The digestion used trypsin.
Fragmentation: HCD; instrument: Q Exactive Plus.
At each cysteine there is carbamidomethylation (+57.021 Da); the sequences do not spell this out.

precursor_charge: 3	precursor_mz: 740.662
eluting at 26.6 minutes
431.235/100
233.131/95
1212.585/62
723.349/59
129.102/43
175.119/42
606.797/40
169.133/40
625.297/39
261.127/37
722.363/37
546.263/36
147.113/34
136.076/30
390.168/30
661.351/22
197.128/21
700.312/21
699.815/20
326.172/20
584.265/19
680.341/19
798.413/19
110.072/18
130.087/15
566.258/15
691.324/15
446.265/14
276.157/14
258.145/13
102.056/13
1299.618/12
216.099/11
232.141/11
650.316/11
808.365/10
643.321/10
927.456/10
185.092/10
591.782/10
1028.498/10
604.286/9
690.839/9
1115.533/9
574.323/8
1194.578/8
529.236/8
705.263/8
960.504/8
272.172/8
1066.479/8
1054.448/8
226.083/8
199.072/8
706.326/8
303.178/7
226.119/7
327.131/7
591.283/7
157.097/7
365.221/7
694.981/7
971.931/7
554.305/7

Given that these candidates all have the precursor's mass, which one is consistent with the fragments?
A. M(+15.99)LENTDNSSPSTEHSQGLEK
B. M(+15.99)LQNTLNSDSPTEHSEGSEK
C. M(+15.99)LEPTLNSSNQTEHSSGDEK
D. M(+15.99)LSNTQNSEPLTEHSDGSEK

Choose A, M(+15.99)LENTDNSSPSTEHSQGLEK.

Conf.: high
Interpreted peaks: 233.131: a_2, 1212.585: y_11, 129.102: y_1-H2O, 606.797: y_11 2+, 261.127: b_2, 147.113: y_1, 390.168: b_3, 661.351: y_6, 197.128: b_2-CH4SO, 326.172: b_3-CH4SO, 798.413: y_7, 110.072: imm H, 130.087: y_1-NH3, 446.265: y_4, 276.157: y_2, 258.145: y_2-H2O, 102.056: imm E, 1299.618: y_12, 650.316: y_12 2+, 808.365: y_15 2+, 927.456: y_8, 1028.498: y_9, 1115.533: y_10, 574.323: y_5, 1194.578: y_11-H2O, 971.931: y_18-NH3 2+